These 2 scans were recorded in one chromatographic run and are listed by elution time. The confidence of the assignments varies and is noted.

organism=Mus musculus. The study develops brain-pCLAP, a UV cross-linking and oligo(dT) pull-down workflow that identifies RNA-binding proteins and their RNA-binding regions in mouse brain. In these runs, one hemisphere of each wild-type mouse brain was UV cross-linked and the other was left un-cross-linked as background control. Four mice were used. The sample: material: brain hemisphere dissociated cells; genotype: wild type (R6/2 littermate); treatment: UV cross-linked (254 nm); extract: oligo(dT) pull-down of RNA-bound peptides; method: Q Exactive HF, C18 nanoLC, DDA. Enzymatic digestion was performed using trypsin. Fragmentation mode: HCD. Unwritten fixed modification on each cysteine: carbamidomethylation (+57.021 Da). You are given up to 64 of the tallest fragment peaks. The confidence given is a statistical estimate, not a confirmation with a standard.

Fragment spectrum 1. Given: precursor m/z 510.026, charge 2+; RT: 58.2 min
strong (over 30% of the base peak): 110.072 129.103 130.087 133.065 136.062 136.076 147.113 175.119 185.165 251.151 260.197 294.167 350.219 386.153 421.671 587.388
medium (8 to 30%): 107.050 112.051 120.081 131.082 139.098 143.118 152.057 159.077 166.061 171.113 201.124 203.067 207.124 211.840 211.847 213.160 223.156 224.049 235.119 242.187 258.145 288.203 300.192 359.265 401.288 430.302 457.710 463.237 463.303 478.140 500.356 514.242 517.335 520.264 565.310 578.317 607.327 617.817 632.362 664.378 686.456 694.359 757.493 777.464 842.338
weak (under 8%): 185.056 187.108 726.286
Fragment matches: no ion series assigned
Possible sequences: unknown

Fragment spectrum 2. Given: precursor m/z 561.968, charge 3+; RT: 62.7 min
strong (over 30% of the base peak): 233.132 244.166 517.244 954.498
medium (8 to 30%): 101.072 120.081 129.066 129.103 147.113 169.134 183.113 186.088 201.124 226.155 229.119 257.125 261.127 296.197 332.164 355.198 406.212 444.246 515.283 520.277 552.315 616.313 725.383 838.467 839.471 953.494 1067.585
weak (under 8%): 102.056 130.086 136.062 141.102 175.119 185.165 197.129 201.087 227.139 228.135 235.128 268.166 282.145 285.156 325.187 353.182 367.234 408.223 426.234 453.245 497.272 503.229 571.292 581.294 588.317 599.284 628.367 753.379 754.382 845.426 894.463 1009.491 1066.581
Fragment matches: no ion series assigned
Possible sequences: unassigned